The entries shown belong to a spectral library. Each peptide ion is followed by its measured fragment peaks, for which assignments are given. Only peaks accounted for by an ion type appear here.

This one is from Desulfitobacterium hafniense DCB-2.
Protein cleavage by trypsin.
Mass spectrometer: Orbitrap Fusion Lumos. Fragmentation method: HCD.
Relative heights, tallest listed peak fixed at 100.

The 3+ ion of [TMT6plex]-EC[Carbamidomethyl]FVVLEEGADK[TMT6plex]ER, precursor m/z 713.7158
- 120.082  15 <F immonium>
- 133.044  6 <C(cam) immonium>
- 175.120  36 <y1>
- 230.172  49 <intact tag>
- 243.136  5 <internal LE>
- 280.114  15 <internal C[Carbamidomethyl]F-CO>
- 308.109  16 <internal C[Carbamidomethyl]F>
- 331.217  41 <y3++>
- 359.216  21 <b1>
- 407.178  13 <internal C[Carbamidomethyl]FV>
- 452.760  22 <y6++>
- 487.312  7 <internal K[TMT6plex]E>
- 491.253  11 <a2>
- 517.282  17 <y7++>
- 519.248  49 <b2>
- 638.323  26 <a3>
- 644.399  9 <y3-NH3>
- 661.425  24 <y3>
- 666.318  79 <b3>
- 687.881  6 <y10++>
- 708.046  7 <precursor-NH3+++>
- 737.392  22 <a4>
- 747.383  5 <b4-H2O>
- 759.427  6 <y4-NH3>
- 765.387  100 <b4>
- 776.453  5 <y4>
- 836.461  6 <a5>
- 864.456  71 <b5>
- 887.486  9 <y6-NH3>
- 890.966  9 <y13++>
- 904.512  27 <y6>
- 977.541  21 <b6>
- 1015.545  5 <y7-H2O>
- 1016.531  8 <y7-NH3>
- 1033.556  22 <y7>
- 1106.584  17 <b7>
- 1144.589  8 <y8-H2O>
- 1145.577  10 <y8-NH3>
- 1162.599  29 <y8>
- 1235.627  7 <b8>
- 1258.659  7 <y9-NH3>
- 1275.683  36 <y9>
- 1357.728  6 <y10-NH3>
- 1374.752  28 <y10>
- 1473.821  9 <y11>
- 1478.714  8 <b11>
Confidence in the match: 0.99

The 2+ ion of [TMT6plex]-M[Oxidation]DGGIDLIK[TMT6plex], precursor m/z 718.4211
- 230.172  33 <intact tag>
- 343.164  2 <internal DGGI>
- 376.279  27 <y1>
- 377.209  2 <b1>
- 428.238  17 <b2-CH4SO>
- 485.260  3 <b3-CH4SO>
- 489.364  10 <y2>
- 492.237  2 <b2>
- 542.282  7 <b4-CH4SO>
- 602.449  22 <y3>
- 606.281  1 <b4>
- 655.367  5 <b5-CH4SO>
- 686.422  100 <precursor-CH4SO++>
- 770.394  42 <b6-CH4SO>
- 830.562  2 <y5>
- 834.393  5 <b6>
- 883.480  17 <b7-CH4SO>
- 887.584  3 <y6>
- 944.606  17 <y7>
- 947.478  2 <b7>
- 996.564  10 <b8-CH4SO>
- 1059.633  9 <y8>
- 1060.562  1 <b8>
Confidence in the match: 0.99

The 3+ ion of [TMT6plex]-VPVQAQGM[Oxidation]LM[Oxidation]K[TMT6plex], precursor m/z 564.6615
- 101.072  20 <Q immonium>
- 169.135  10 <internal PV-CO>
- 186.089  4 <internal QG>
- 197.130  5 <internal PV>
- 200.104  10 <internal QA>
- 205.066  7 <internal GM[Oxidation]>
- 230.172  56 <intact tag>
- 257.126  5 <internal AQG>
- 286.704  3 <y3-CH4SO++>
- 301.246  28 <a1>
- 318.703  6 <y3++>
- 325.190  12 <internal PVQ>
- 329.241  100 <b1>
- 376.279  51 <y1>
- 396.227  4 <internal PVQA>
- 426.295  13 <b2>
- 459.317  55 <y2-CH4SO>
- 497.369  16 <a3>
- 523.316  31 <y2>
- 525.364  88 <b3>
- 572.402  39 <y3-CH4SO>
- 625.429  10 <a4>
- 636.401  17 <y3>
- 653.424  56 <b4>
- 696.466  6 <a5>
- 719.438  5 <y4-CH4SO>
- 724.461  24 <b5>
- 776.460  18 <y5-CH4SO>
- 840.458  4 <y5>
- 852.520  6 <b6>
- 909.543  9 <b7>
Confidence in the match: 0.99

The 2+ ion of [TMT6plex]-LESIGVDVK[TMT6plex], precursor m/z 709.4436
- 230.172  100 <intact tag>
- 272.127  3 <internal GVD>
- 315.263  22 <a1>
- 343.258  28 <b1>
- 376.280  38 <y1>
- 444.307  13 <a2>
- 472.302  47 <b2>
- 475.349  76 <y2>
- 531.340  12 <a3>
- 541.324  6 <b3-H2O>
- 559.335  51 <b3>
- 590.377  23 <y3>
- 644.425  16 <a4>
- 654.410  6 <b4-H2O>
- 672.420  22 <b4>
- 689.447  8 <y4>
- 700.439  8 <precursor-H2O++>
- 729.442  33 <b5>
- 746.469  39 <y5>
- 800.516  8 <a6>
- 828.511  17 <b6>
- 859.554  12 <y6>
- 943.539  71 <b7>
- 946.587  22 <y7>
- 1014.614  3 <a8>
- 1042.609  12 <b8>
- 1057.620  4 <y8-H2O>
- 1075.630  18 <y8>
Confidence in the match: 0.99

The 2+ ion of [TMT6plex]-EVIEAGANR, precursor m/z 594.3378
- 102.056  13 <E immonium>
- 112.088  11 <R-NH3 immonium>
- 158.094  24 <y1-NH3>
- 175.120  85 <y1>
- 200.104  7 <internal AGA>
- 201.089  8 <internal EA>
- 230.172  87 <intact tag>
- 272.137  37 <y2-NH3>
- 331.221  50 <a1>
- 342.206  8 <internal VIE>
- 359.216  83 <b1>
- 400.198  7 <y4-NH3>
- 417.225  8 <y4>
- 430.290  19 <a2>
- 458.285  68 <b2>
- 471.235  11 <y5-NH3>
- 488.262  70 <y5>
- 543.373  9 <a3>
- 571.370  59 <b3>
- 585.333  10 <precursor-H2O++>
- 585.826  19 <precursor-NH3++>
- 600.280  9 <y6-NH3>
- 617.305  19 <y6>
- 672.421  12 <a4>
- 700.414  100 <b4>
- 730.390  25 <y7>
- 771.451  34 <b5>
- 828.474  64 <b6>
- 829.460  59 <y8>
- 871.519  11 <a7>
- 899.512  20 <b7>
Confidence in the match: 0.99